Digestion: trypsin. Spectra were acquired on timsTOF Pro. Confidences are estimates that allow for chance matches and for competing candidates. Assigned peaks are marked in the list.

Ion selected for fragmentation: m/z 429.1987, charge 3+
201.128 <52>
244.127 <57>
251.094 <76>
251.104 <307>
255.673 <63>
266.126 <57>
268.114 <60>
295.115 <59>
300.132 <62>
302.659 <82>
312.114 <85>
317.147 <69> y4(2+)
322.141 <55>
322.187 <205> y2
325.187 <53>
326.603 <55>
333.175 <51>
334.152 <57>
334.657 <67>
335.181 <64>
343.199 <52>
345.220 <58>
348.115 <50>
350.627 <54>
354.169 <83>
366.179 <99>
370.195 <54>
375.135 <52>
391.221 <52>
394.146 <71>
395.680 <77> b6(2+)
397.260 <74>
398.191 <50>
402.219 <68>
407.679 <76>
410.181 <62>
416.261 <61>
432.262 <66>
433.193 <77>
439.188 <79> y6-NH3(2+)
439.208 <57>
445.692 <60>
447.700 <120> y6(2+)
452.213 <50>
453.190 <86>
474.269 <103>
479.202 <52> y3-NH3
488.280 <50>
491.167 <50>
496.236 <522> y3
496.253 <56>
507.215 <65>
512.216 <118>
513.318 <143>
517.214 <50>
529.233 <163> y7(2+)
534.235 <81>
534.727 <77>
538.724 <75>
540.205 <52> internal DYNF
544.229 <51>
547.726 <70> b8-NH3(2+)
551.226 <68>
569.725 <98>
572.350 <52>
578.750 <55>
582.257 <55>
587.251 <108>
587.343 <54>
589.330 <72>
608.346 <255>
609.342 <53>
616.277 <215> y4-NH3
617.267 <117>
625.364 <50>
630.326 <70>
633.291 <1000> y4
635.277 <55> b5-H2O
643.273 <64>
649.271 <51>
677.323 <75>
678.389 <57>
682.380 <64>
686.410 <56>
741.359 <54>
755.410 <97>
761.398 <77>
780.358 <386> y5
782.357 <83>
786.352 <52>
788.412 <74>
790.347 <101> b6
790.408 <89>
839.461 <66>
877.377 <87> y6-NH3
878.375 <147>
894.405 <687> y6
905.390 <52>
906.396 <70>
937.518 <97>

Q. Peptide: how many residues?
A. It contains 9 residues.

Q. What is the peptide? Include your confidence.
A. IDYNFHC[+71.0371]FR
Certainty: firm

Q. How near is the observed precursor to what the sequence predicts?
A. That is an error of +2.6 ppm, since the calculated m/z is 429.1976.

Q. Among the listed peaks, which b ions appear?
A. b6.

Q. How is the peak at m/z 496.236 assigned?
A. m/z 496.236 is identified as y3, representing the last 3 residues (CFR), charge 1+.